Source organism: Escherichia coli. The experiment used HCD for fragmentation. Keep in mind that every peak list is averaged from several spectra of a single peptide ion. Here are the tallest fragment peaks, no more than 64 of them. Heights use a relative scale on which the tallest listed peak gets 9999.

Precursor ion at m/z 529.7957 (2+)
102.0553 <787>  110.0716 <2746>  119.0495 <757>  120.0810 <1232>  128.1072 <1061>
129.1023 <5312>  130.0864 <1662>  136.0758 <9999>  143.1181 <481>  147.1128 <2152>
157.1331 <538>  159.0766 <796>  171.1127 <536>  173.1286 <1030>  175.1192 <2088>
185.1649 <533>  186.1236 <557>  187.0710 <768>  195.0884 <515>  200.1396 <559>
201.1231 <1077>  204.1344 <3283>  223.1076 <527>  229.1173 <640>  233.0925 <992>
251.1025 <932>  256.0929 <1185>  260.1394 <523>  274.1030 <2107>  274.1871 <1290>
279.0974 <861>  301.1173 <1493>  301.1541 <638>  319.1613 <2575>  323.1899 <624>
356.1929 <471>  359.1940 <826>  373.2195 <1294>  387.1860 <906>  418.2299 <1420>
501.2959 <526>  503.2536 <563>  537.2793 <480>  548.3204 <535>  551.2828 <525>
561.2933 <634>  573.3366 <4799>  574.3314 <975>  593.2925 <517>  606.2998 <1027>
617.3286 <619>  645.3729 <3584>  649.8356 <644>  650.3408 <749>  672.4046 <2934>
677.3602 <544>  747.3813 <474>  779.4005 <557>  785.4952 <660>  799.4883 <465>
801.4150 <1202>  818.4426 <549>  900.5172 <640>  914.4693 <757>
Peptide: ASDLVSIPTR
Estimated confidence: high, 99%
Modifications: none; Molecular formula: C45H79N13O16; Theoretical neutral mass: 1057.5768 Da; Matched intensity: 24%
Marked peaks: 159.0766 -> b2 | 175.1192 -> y1 | 256.0929 -> b3-H2O | 274.1030 -> b3 | 356.1929 -> y3-NH3 | 359.1940 -> a4 | 373.2195 -> y3 | 387.1860 -> b4 | 573.3366 -> y5 | 574.3314 -> y5 iso1 | 672.4046 -> y6 | 785.4952 -> y7 | 900.5172 -> y8